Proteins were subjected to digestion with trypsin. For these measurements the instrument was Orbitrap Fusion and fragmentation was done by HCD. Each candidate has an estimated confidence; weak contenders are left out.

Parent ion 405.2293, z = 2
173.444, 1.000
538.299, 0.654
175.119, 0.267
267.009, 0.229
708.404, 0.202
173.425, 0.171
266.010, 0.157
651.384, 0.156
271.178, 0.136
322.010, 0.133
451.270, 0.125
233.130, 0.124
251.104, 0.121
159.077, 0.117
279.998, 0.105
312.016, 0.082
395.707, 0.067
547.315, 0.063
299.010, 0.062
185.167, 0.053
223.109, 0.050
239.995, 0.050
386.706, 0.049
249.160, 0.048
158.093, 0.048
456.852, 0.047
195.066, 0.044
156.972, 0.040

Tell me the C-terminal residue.
Residue: arginine (R).

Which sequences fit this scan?
TGISYIR - 0.99

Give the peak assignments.
y(1)-17 at 158.093; b(2) at 159.077; y(1) at 175.119; y(2)-17 at 271.178; y(3) at 451.270; y(4) at 538.299; y(5) at 651.384; y(6) at 708.404

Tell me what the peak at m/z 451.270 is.
You are looking at y(3) at m/z 451.270, which corresponds to the last 3 residues (YIR), charge 1+.